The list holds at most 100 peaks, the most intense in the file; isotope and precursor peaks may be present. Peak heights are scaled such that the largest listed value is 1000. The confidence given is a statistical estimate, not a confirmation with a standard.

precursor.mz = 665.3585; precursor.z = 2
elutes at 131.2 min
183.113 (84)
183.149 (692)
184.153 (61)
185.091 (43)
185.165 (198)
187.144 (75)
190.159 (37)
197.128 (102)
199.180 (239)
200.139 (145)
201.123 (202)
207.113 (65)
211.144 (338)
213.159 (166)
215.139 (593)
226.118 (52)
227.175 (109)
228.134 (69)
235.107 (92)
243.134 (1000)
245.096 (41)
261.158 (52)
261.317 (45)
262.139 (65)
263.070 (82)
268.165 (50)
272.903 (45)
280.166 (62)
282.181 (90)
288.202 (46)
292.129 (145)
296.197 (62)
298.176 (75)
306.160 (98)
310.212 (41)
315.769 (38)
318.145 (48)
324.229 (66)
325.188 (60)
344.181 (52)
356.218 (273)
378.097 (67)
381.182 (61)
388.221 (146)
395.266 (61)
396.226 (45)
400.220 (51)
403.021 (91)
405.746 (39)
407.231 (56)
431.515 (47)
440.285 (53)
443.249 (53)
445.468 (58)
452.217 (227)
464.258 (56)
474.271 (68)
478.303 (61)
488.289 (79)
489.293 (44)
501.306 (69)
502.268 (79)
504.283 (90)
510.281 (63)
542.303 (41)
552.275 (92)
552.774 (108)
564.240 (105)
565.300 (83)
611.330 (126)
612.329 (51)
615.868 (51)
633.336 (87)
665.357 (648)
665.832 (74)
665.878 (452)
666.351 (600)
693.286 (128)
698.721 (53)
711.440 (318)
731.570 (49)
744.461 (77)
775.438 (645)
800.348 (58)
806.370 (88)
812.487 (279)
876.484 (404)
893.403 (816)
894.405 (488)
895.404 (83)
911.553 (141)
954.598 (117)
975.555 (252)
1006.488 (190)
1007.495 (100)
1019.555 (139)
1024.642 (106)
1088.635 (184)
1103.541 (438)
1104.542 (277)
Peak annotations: 306.160 [y2 +MR], 564.240 [y4 +EE], 693.286 [y5 +E], 806.370 [y6 +I], 893.403 [y7 +S], 1006.488 [y8 +I], 1103.541 [y9 +P], 552.275 [y9^2+], 227.175 [b2 +IL], 324.229 [b3 +P], 199.180 [a2], 665.357 [precursor^2+], 552.774 [y9^2+ isotope], 894.405 [y7 isotope], 895.404 [y7 2nd isotope], 1007.495 [y8 isotope], 1104.542 [y9 isotope]
Sequences that fit:
1) ILPISIEEEMR (99%)
Matched intensity: 26%; Bonds covered: 7 of 10; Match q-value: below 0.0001; Observed mass: 1328.702 Da; Order taken from the database: M10-R11
Probably mixed in: IEIVTPLIAM(ox)SK (2+, m/z 665.89): 243.134 [b2], 356.218 [b3], 381.182 [y3], 452.217 [y4], 565.300 [y5], 775.438 [y7], 876.484 [y8], 975.555 [y9], 1088.635 [y10]

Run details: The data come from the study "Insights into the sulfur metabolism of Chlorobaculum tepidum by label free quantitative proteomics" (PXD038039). The sample originates from Chlorobaculum tepidum TLS. Recorded for this sample: material: whole cell lysate; time: 40 hours post incubation. The protease used was trypsin. Spectra were acquired by HCD fragmentation.